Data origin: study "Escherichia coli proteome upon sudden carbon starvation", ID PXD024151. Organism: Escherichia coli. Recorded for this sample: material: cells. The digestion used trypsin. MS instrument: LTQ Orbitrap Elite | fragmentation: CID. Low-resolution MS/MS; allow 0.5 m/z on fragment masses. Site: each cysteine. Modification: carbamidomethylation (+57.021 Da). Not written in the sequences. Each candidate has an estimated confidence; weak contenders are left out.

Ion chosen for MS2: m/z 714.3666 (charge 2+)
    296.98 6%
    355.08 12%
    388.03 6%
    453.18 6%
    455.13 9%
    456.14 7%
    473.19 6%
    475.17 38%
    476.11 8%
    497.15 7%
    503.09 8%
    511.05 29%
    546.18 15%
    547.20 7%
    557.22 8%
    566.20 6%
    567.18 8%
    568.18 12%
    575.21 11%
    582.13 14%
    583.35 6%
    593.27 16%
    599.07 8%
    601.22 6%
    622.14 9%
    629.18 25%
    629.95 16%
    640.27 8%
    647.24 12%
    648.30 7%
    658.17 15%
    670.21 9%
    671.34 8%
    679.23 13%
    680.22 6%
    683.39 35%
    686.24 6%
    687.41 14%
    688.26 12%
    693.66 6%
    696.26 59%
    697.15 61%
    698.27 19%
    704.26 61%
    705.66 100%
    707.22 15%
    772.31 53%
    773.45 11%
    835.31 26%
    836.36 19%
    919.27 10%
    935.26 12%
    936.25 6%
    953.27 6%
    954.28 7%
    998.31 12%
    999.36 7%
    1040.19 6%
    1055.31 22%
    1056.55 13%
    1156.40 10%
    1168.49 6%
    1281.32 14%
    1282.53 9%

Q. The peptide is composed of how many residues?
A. The peptide is 14 residues long.

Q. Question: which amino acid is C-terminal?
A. The residue is lysine (K).

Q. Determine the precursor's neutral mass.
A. 1426.719 Da, where the mass equals 2 times (m/z − 1.00728).

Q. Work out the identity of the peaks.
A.
- 388.03: y(3)
- 475.17: y(4)
- 546.18: y(5)
- 647.24: y(6)
- 704.26: y(7)
- 835.31: y(8)
- 998.31: y(9)
- 1055.31: y(10)
- 1156.40: y(11)
- 679.23: y(13)(2+)
- 593.27: b(6)
- 953.27: b(10)
- 1168.49: b(12)
- 686.24: y(7)-H2O
- 355.08: b(4)-H2O
- 575.21: b(6)-H2O
- 935.26: b(10)-H2O
- 696.26: a(7)
- 629.18: y(12)(2+) or y(6)-H2O
- 705.66: parent-H2O(2+)
- 476.11: y(4) iso1
- 547.20: y(5) iso1
- 648.30: y(6) iso1
- 936.25: b(10)-H2O iso1
- 999.36: y(9) iso1

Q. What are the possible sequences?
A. {"AVTTGYMGTASQIK": "99%"}

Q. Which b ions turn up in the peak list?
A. b6, b10 and b12.